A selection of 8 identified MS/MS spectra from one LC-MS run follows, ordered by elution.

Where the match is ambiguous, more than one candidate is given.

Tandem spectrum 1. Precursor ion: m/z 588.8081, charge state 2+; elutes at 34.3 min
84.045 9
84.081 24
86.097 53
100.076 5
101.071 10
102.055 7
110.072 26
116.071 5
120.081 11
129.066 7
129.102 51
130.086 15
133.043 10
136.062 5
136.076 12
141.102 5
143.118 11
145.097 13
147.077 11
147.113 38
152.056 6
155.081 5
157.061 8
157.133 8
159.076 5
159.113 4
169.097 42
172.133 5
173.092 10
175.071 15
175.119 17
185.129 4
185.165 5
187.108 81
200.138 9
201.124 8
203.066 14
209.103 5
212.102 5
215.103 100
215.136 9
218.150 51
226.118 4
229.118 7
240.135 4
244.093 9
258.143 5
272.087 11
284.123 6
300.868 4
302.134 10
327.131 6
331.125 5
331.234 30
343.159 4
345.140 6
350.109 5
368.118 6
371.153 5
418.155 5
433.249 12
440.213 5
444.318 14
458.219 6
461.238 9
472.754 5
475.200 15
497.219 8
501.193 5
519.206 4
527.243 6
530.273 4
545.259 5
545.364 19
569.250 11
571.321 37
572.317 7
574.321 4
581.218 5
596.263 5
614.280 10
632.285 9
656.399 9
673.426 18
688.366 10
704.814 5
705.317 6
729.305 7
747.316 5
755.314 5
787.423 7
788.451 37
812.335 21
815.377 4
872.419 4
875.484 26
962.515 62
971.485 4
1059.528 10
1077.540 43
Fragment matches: [(84.045, "imm Q-NH3"), (84.081, "imm K-NH3"), (86.097, "imm L/I"), (101.071, "imm Q"), (129.102, "y1-H2O"), (130.086, "y1-NH3"), (147.077, "SS-CO internal"), (147.113, "y1"), (157.061, "SS-H2O internal"), (157.133, "IA-CO internal"), (175.071, "SS internal"), (185.129, "IA internal"), (187.108, "a2"), (200.138, "y2-H2O"), (201.124, "y2-NH3"), (203.066, "DS internal"), (215.103, "b2"), (218.150, "y2"), (244.093, "N[Deamidated]Q internal"), (284.123, "b3-H2O"), (302.134, "b3"), (327.131, "N[Deamidated]QT-H2O internal"), (331.125, "SN[Deamidated]Q internal"), (331.234, "y3"), (345.140, "N[Deamidated]QT internal"), (371.153, "b4-H2O"), (418.155, "SSN[Deamidated]Q internal"), (444.318, "y4"), (472.754, "y9-H2O++"), (530.273, "y10-H2O++"), (545.364, "y5"), (656.399, "y6-NH3"), (673.426, "y6"), (788.451, "y7"), (875.484, "y8"), (962.515, "y9"), (1059.528, "y10-H2O"), (1077.540, "y10")]
Possible sequences:
1. VDSSN[Deamidated]QTLIAK (very high)

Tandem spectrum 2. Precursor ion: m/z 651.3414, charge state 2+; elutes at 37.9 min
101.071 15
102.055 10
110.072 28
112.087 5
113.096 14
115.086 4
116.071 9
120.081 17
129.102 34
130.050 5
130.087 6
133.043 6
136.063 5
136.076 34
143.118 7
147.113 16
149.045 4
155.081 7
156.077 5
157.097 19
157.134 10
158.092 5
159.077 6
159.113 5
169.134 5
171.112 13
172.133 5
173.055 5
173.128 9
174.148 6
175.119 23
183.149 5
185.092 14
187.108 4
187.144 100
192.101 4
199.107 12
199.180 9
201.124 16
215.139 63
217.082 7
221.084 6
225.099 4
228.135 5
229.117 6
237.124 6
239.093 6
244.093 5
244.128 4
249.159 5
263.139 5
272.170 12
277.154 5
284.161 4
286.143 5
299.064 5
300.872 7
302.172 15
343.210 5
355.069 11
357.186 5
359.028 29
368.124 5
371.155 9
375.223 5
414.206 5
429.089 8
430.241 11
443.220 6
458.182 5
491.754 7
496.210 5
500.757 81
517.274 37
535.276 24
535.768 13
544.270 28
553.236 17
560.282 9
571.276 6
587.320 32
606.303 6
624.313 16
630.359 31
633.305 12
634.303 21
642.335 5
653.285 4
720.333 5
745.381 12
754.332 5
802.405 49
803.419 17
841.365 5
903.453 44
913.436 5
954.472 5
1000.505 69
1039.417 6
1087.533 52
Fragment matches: [(112.087, "imm R-NH3"), (157.097, "SP-CO internal"), (158.092, "y1-NH3"), (159.077, "TG internal"), (171.112, "PT-CO internal"), (173.055, "GN[Deamidated] internal"), (173.128, "LS-CO internal"), (175.119, "y1"), (185.092, "SP internal"), (187.144, "a2"), (199.107, "PT internal"), (201.124, "LS internal"), (215.139, "b2"), (229.117, "N[Deamidated]I internal"), (272.170, "y2"), (284.161, "b3-H2O"), (302.172, "b3"), (343.210, "y3"), (371.155, "PTGN[Deamidated] internal"), (430.241, "y4"), (443.220, "y9-H2O++"), (491.754, "y10-H2O++"), (500.757, "y10++"), (517.274, "y5"), (544.270, "y11++"), (571.276, "PTGN[Deamidated]IS internal"), (630.359, "y6"), (642.335, "prec-H2O++"), (745.381, "y7"), (802.405, "y8"), (903.453, "y9"), (1000.505, "y10"), (1087.533, "y11")]
Possible sequences:
1. TLSPTGN[Deamidated]ISSAPR (very high)

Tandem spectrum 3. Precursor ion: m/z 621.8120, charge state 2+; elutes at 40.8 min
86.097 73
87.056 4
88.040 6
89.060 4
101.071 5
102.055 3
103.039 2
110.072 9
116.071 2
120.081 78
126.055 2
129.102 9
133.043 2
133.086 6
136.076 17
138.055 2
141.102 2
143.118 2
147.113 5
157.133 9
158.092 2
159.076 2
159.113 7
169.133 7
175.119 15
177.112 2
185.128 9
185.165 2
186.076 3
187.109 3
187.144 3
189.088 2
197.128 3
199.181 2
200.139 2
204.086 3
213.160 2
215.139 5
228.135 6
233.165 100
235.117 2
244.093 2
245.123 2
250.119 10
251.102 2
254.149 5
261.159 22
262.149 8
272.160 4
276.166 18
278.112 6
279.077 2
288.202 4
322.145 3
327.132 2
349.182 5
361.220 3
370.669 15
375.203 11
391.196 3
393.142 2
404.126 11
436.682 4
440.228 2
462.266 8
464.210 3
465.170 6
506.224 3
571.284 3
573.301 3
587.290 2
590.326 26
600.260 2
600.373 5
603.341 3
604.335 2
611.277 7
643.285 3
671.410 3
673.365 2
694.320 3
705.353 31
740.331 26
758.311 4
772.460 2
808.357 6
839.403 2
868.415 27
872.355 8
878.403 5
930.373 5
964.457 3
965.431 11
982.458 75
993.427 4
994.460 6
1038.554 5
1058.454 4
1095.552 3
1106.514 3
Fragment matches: [(86.097, "imm L/I"), (87.056, "imm N"), (101.071, "imm Q"), (120.081, "imm F"), (136.076, "imm Y"), (158.092, "y1-NH3"), (159.113, "VS-CO internal"), (175.119, "y1"), (187.109, "VS internal"), (200.139, "IN-CO internal"), (228.135, "IN internal"), (233.165, "a2"), (244.093, "N[Deamidated]Q internal"), (245.123, "y2-NH3"), (250.119, "NY-CO internal"), (261.159, "b2"), (262.149, "y2"), (278.112, "NY internal"), (361.220, "y3"), (375.203, "b3"), (391.196, "INY internal"), (393.142, "NYN[Deamidated] internal"), (462.266, "y4"), (506.224, "INYN[Deamidated] internal"), (573.301, "y5-NH3"), (590.326, "y5"), (705.353, "y6"), (868.415, "y7"), (965.431, "y8-NH3"), (982.458, "y8"), (1095.552, "y9")]
Possible sequences:
1. FINYN[Deamidated]QTVSR (very high)

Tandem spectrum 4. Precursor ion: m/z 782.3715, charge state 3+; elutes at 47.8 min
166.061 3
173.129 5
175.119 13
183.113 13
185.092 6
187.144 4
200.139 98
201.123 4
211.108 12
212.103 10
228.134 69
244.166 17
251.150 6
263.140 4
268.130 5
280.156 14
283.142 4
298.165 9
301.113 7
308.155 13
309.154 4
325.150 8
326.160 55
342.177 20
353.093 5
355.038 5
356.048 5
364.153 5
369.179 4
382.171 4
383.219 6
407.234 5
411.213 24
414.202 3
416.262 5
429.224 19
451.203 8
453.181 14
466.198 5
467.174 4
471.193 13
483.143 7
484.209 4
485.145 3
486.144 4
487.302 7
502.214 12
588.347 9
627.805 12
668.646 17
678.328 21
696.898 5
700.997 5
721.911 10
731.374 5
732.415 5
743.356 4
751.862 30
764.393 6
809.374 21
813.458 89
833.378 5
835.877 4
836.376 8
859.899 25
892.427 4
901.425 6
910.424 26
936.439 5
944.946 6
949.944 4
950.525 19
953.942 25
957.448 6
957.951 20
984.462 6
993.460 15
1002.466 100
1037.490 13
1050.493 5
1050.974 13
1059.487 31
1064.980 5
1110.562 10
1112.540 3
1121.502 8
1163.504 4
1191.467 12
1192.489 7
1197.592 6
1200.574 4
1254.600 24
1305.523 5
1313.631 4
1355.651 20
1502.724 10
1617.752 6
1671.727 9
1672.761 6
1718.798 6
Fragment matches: [(175.119, "y1"), (185.092, "PS internal"), (200.139, "a2"), (211.108, "b2-NH3"), (212.103, "NP internal"), (228.134, "b2"), (325.150, "b3-NH3"), (342.177, "b3"), (407.234, "y7++"), (416.262, "y3"), (487.302, "y4"), (588.347, "y5"), (668.646, "y18+++"), (743.356, "y13-H2O++"), (809.374, "y14++"), (813.458, "y7"), (859.899, "y15++"), (901.425, "y16-H2O++"), (910.424, "y16++"), (944.946, "y17-H2O++"), (950.525, "y8"), (953.942, "y17++"), (993.460, "y18-H2O++"), (1002.466, "y18++"), (1050.493, "y19-H2O++"), (1050.974, "y19-NH3++"), (1059.487, "y19++"), (1617.752, "y14"), (1718.798, "y15")]
Possible sequences:
1. NINPSTTNFTGSC[+58.0055]HPQTAQLR (high)

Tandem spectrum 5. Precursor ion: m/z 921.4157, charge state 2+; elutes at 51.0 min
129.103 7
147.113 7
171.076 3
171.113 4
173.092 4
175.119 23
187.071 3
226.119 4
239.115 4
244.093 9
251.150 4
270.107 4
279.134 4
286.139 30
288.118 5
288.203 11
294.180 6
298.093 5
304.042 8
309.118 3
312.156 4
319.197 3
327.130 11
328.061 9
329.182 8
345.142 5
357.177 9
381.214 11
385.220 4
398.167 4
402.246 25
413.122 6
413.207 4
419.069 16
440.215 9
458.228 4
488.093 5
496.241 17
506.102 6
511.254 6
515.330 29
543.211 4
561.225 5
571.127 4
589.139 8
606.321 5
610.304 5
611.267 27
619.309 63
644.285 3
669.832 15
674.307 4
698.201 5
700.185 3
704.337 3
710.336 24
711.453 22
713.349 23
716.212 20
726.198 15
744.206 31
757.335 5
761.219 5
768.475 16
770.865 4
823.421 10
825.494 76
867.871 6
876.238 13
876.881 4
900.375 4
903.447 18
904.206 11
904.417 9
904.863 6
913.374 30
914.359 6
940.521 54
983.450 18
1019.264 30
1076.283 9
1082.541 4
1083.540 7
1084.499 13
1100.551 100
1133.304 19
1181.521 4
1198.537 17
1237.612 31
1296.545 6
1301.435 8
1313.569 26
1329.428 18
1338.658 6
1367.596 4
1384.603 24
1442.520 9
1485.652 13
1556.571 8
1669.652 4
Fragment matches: [(129.103, "y1-H2O"), (147.113, "y1"), (171.113, "b2"), (286.139, "b3"), (294.180, "y2"), (329.182, "a4"), (357.177, "b4"), (381.214, "y3"), (440.215, "b5-H2O"), (458.228, "b5"), (496.241, "y4"), (511.254, "b6-H2O"), (611.267, "y5"), (710.336, "y6"), (823.421, "y7"), (1181.521, "y10-H2O"), (1296.545, "y11-NH3"), (1313.569, "y11"), (1384.603, "y12"), (1485.652, "y13")]
Possible sequences:
1. LGN[+0.9840]ATANNTC[+58.0055]IVDDSFK (high)

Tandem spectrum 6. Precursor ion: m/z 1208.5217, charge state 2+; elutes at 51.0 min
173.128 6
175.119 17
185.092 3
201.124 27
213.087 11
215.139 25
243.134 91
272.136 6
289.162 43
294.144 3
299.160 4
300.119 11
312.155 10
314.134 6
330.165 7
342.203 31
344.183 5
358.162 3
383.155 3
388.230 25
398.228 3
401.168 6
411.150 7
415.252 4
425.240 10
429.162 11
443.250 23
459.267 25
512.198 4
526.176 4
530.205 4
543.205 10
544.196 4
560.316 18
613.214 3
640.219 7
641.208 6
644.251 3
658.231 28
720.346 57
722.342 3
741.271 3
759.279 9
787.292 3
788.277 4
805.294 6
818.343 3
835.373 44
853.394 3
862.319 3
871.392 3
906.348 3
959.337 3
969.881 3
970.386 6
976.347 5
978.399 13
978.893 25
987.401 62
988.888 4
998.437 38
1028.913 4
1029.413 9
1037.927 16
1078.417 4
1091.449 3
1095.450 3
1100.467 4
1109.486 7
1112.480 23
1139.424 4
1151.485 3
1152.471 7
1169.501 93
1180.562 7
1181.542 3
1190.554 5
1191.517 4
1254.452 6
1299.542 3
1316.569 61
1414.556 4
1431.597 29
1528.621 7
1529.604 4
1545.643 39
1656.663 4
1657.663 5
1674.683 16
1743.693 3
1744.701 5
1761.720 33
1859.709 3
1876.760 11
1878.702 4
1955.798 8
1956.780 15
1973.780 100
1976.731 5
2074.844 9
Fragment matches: [(173.128, "VT-CO internal"), (175.119, "y1"), (185.092, "PD-CO internal"), (201.124, "VT internal"), (213.087, "PD internal"), (215.139, "a2"), (243.134, "b2"), (272.136, "y2-NH3"), (289.162, "y2"), (300.119, "PDS internal"), (312.155, "EVT-H2O internal"), (314.134, "TPD internal"), (330.165, "EVT internal"), (342.203, "b3"), (388.230, "y3"), (401.168, "TPDS internal"), (415.252, "a4"), (425.240, "b4-H2O"), (429.162, "PDSE internal"), (443.250, "b4"), (459.267, "y4"), (543.205, "PDSEN internal"), (560.316, "y5"), (658.231, "PDSEND internal"), (818.343, "y7-NH3"), (835.373, "y7"), (853.394, "b8-H2O"), (978.399, "y17-H2O++"), (978.893, "y17-NH3++"), (987.401, "y17++"), (998.437, "y8"), (1028.913, "y18-H2O++"), (1029.413, "y18-NH3++"), (1037.927, "y18++"), (1095.450, "y9-NH3"), (1100.467, "b10"), (1112.480, "y9"), (1151.485, "y10-H2O"), (1152.471, "y10-NH3"), (1169.501, "y10"), (1299.542, "y11-NH3"), (1316.569, "y11"), (1431.597, "y12"), (1528.621, "y13-NH3"), (1545.643, "y13"), (1656.663, "y14-H2O"), (1657.663, "y14-NH3"), (1674.683, "y14"), (1743.693, "y15-H2O"), (1744.701, "y15-NH3"), (1761.720, "y15"), (1859.709, "y16-NH3"), (1955.798, "y17-H2O"), (1956.780, "y17-NH3"), (1973.780, "y17"), (2074.844, "y18")]
Possible sequences:
1. LEVTPDSENDFGNYNC[+58.0055]TAVNR (high)

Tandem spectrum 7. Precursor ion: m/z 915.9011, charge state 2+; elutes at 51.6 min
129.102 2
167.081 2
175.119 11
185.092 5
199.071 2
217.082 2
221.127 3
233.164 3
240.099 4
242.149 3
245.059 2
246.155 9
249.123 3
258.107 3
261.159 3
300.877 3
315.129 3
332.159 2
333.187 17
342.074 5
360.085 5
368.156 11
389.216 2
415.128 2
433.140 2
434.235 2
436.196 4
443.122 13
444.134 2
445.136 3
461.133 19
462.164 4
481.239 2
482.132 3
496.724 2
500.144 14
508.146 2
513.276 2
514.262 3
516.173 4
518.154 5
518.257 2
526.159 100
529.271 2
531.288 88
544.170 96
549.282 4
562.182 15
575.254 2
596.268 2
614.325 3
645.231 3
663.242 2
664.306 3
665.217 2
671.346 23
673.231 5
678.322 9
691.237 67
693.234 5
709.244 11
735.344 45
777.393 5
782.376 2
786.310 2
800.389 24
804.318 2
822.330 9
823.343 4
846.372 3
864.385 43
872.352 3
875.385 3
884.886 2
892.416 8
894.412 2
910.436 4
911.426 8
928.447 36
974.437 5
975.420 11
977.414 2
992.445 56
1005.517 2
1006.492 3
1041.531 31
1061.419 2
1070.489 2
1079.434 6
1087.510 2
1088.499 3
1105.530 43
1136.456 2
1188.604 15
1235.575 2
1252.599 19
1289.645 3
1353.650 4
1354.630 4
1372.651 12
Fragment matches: [(175.119, "y1"), (221.127, "TF-CO internal"), (233.164, "FL-CO internal"), (240.099, "QE-H2O internal"), (242.149, "LQ internal"), (245.059, "b2-H2O"), (246.155, "y2"), (249.123, "TF internal"), (258.107, "QE internal"), (261.159, "FL internal"), (315.129, "QEG internal"), (333.187, "y3"), (360.085, "b3-NH3"), (389.216, "FLQ internal"), (434.235, "y4"), (461.133, "b4-NH3"), (462.164, "QEGM[+15.9949] internal"), (496.724, "y9++"), (513.276, "y5-H2O"), (514.262, "y5-NH3"), (518.257, "FLQE internal"), (531.288, "y5"), (562.182, "b5-NH3"), (614.325, "y6-CH4SO"), (671.346, "y7-CH4SO"), (678.322, "y6"), (709.244, "b6-NH3"), (735.344, "y7"), (800.389, "y8-CH4SO"), (822.330, "b7-NH3"), (846.372, "y8-H2O"), (864.385, "y8"), (928.447, "y9-CH4SO"), (974.437, "y9-H2O"), (975.420, "y9-NH3"), (992.445, "y9"), (1041.531, "y10-CH4SO"), (1079.434, "b9-NH3"), (1087.510, "y10-H2O"), (1088.499, "y10-NH3"), (1105.530, "y10"), (1136.456, "b10-NH3"), (1188.604, "y11-CH4SO"), (1235.575, "y11-NH3"), (1252.599, "y11"), (1289.645, "y12-CH4SO"), (1353.650, "y12")]
Possible sequences:
1. C[+58.0055]TNTTFLQEGM[+15.9949]PTSAR (high)

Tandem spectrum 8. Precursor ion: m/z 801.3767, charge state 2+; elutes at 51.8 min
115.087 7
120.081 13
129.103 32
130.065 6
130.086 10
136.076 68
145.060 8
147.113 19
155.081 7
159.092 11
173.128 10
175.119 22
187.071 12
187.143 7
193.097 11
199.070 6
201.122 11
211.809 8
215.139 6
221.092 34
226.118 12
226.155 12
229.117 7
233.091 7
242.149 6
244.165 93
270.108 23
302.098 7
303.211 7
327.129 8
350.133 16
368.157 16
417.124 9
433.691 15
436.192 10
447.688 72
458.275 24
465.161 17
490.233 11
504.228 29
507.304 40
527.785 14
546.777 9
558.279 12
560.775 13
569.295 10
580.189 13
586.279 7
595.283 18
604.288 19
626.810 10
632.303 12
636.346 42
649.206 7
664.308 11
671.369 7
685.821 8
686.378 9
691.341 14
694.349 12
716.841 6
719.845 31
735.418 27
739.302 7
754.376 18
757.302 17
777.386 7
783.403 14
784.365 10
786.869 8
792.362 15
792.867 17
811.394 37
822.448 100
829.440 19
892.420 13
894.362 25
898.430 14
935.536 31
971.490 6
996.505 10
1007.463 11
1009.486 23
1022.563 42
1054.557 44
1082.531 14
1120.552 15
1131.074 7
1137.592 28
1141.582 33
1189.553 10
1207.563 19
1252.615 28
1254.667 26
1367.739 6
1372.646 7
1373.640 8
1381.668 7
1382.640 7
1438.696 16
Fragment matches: [(120.081, "imm F"), (129.103, "y1-H2O"), (130.086, "y1-NH3"), (136.076, "imm Y"), (147.113, "y1"), (193.097, "a2"), (221.092, "b2"), (302.098, "GEN[Deamidated] internal"), (303.211, "y2"), (350.133, "b3"), (417.124, "GEN[Deamidated]D internal"), (465.161, "b4"), (507.304, "y4"), (569.295, "y10++"), (580.189, "b5"), (626.810, "y11++"), (636.346, "y5"), (649.206, "b6-H2O"), (691.341, "y12++"), (719.845, "y13++"), (735.418, "y6"), (792.362, "prec-H2O++"), (792.867, "prec-NH3++"), (822.448, "y7"), (935.536, "y8"), (1022.563, "y9"), (1120.552, "y10-NH3"), (1137.592, "y10"), (1252.615, "y11"), (1381.668, "y12"), (1438.696, "y13")]
Possible sequences:
1. YGEN[Deamidated]DSLSVEGFRK (very high)

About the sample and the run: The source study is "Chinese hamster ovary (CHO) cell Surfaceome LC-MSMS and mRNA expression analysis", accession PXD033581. Sample organism: Cricetulus griseus. The study characterises the cell surface proteome (surfaceome) of Chinese hamster ovary (CHO) production cells by cell surface capture of N-glycoproteins, combined with mRNA expression data, to find growth and survival signaling receptors and ligands. It is a descriptive inventory without experimental groups. The sample: strain: CHO cells; material: cells; extract: cell surface capture N-glycopeptides (biotin hydrazide, streptavidin, PNGaseF release). Enzyme: trypsin. The spectra were recorded on Q Exactive HF-X.